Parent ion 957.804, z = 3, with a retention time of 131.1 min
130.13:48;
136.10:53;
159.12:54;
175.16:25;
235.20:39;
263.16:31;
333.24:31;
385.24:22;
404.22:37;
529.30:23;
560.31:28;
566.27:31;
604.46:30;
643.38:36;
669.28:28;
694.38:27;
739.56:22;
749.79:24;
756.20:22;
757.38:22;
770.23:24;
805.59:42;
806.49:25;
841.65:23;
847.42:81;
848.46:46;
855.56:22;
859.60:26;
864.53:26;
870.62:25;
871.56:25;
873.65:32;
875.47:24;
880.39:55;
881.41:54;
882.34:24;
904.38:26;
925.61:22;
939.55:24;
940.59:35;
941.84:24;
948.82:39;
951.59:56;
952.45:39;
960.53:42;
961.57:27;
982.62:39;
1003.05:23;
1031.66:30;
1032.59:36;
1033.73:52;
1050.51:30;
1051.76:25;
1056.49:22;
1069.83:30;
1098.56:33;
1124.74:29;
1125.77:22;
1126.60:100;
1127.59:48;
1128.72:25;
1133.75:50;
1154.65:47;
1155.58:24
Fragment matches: nothing assigned
Candidate: none found
Observed mass: 2870.390 Da

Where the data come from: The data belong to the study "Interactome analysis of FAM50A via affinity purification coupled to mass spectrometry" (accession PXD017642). Species: Homo sapiens. The study asks which proteins interact with FAM50A, a protein with missense variants in an X-linked intellectual disability syndrome, to test a role in the spliceosome. Strep/FLAG-tagged FAM50A was affinity purified from HEK-293T cells and compared with control purifications from untagged parental cells, in two independent replicate experiments. Sample details: strain: HEK-293T/17; material: cells, whole-cell extract; extract: streptavidin affinity purification, on-bead tryptic digest. The protein sample was treated with trypsin for digestion. Recorded with HCD fragmentation (instrument: Orbitrap Fusion). Fragment tolerance: 0.5 m/z.